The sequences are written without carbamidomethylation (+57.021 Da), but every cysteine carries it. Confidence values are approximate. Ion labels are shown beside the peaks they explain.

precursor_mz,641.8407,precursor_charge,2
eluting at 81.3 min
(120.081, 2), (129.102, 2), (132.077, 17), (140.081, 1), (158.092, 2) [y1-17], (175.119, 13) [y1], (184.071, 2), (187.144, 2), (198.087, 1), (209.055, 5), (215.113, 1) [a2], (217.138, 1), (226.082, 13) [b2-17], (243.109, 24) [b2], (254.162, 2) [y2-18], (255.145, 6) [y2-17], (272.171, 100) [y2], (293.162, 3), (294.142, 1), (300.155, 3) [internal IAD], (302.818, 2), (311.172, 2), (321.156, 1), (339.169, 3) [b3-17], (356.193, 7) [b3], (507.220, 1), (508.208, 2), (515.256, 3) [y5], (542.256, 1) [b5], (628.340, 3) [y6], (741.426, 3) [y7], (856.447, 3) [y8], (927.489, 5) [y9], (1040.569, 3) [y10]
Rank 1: NQIADLIGADPR [0.99]
Calculated monoisotopic mass: 1281.6677 Da
Mass error: -0.7 ppm
Matched intensity: 82%
Protein: Cysteine desulfurase IscS (iscS, B4EZU8)
Precursor neutral mass: 1281.667 Da

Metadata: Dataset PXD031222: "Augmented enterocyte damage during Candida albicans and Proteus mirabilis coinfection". The study's record names Candida albicans and Proteus mirabilis HI4320. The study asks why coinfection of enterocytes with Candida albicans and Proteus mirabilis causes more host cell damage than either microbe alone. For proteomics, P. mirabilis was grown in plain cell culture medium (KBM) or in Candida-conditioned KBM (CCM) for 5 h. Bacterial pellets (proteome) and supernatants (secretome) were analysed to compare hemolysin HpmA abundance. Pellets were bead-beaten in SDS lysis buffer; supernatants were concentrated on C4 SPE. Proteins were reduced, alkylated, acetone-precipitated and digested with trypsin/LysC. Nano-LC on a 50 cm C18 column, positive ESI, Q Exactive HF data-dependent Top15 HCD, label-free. Recorded for this sample: strain: HI4320; medium: KBM cell culture medium; treatment: none (unconditioned medium); time: 5 h. The enzyme used for digestion was trypsin. Run on Q Exactive HF.